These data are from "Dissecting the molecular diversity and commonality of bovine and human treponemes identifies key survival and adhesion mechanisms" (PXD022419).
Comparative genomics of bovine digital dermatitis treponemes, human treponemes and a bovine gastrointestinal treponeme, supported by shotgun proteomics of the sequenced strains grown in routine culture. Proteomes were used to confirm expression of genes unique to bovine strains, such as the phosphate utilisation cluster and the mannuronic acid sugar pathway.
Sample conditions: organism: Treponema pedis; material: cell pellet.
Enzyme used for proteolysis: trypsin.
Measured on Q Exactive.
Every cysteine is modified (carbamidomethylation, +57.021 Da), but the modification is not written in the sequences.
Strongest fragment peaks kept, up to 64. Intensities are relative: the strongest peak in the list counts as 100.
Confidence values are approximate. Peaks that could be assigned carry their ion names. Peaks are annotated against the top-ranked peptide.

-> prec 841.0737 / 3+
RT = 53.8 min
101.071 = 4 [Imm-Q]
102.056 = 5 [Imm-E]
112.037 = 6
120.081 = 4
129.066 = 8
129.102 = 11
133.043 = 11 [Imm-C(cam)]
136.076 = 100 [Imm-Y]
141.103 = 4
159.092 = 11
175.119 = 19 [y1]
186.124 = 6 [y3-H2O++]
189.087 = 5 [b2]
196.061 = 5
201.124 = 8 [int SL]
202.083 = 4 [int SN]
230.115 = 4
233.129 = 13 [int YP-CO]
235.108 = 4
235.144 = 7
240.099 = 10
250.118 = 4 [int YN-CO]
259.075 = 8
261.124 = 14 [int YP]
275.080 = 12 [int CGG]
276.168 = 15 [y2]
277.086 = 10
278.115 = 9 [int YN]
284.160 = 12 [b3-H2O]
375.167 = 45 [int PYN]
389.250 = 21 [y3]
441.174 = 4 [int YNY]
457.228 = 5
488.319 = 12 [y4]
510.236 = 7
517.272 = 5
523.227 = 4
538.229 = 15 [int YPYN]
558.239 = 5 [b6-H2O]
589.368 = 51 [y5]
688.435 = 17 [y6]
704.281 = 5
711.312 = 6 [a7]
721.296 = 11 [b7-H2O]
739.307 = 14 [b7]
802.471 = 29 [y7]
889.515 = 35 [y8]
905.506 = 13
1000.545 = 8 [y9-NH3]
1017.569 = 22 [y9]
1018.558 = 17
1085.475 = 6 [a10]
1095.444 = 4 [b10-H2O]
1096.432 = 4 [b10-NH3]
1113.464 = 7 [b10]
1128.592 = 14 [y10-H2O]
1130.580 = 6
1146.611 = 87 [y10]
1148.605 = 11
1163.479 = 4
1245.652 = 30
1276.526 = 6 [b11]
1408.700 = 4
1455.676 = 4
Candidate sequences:
  TSLCGGYPYNYVEQSNVTVITR - confident, 99%
Modifications: only the fixed ones | Formula: C110H169N29O37S | Error: +1.5 ppm | Intensity explained: 76% | Neutral mass: 2520.199 Da